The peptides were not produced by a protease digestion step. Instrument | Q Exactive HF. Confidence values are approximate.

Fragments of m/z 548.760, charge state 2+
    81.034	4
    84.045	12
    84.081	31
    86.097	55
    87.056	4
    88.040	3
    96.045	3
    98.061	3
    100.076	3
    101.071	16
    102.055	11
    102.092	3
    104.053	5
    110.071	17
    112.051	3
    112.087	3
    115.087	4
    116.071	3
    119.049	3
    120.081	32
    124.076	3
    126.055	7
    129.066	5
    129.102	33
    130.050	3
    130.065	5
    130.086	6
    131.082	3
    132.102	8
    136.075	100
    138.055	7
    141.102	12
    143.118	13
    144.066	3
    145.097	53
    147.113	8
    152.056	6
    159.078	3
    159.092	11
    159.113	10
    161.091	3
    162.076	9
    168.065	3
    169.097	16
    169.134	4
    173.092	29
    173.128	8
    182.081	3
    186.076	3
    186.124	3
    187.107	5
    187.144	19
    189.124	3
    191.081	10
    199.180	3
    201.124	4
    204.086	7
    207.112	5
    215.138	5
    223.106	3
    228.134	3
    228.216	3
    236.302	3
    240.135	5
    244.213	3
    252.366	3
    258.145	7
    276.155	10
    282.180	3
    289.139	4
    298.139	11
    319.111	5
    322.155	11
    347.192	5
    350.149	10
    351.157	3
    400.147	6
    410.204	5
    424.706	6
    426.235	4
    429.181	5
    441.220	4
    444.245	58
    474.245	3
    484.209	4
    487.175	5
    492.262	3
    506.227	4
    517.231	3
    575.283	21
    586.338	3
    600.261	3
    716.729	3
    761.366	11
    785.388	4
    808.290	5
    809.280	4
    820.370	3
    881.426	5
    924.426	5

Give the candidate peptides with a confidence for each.
* TAYWMPAEK [secure]

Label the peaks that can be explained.
imm Y 136.075 | y4 444.245 | a2 145.097 | y1-H2O 129.102 | imm K-NH3 84.081 | b2 173.092 | y5 575.283 | imm E-H2O 84.045 | imm W 159.092 | y6 761.366 | int(PAE) 298.139 | imm E 102.055 | y2 276.155 | y1 147.113 | y2-H2O 258.145 | y1-NH3 130.086 | imm M 104.053 | y3 347.192 | y7 924.426 | int(MPAE) 429.181 | y4-H2O 426.235

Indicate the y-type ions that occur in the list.
y1, y2, y3, y4, y5, y6 and y7.

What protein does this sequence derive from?
Phospholipase B-like 1 (PLBD1, Q6P4A8), residues 44 to 52.

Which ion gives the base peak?
At m/z 136.075: imm Y, corresponding to the immonium ion of tyrosine.

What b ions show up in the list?
b2.